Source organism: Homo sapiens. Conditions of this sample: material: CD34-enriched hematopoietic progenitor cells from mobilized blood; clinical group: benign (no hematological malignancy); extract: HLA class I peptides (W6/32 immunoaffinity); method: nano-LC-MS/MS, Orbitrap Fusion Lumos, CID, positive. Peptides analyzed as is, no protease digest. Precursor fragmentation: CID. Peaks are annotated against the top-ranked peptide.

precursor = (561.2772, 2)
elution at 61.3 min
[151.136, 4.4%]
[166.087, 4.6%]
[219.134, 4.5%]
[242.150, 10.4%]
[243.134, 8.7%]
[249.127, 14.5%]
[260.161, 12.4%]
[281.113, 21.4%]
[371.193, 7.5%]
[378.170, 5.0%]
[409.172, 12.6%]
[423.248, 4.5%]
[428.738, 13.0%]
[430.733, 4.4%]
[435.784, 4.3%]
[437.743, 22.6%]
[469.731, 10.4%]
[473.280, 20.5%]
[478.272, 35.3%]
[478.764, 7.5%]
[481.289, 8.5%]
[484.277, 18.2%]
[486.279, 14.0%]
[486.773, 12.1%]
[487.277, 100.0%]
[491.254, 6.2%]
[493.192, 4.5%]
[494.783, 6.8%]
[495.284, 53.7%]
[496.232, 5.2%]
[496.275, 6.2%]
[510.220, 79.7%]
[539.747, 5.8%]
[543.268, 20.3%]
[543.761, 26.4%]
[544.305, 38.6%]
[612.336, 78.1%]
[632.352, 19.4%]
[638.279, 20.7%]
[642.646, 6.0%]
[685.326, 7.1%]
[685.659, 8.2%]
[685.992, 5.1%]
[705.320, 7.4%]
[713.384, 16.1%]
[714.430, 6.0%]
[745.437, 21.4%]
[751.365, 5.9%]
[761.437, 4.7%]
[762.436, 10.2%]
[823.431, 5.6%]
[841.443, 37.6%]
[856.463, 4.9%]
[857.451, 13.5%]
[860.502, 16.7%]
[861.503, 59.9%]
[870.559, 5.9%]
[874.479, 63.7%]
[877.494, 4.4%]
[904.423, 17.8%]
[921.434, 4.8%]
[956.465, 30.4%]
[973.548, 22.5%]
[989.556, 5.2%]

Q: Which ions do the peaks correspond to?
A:
166.087: y_1
281.113: y_2
371.193: b_3
409.172: y_3
484.277: b_4
493.192: y_4-NH3
510.220: y_4
612.336: b_5
638.279: y_5
713.384: b_6
751.365: y_6
823.431: b_7-H2O
841.443: b_7
956.465: b_8

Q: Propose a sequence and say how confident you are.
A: QELLQTQDF
Confidence in the match: 99%

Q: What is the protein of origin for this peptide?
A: EH domain-containing protein 1 (EHD1, Q9H4M9), residues 360 to 368.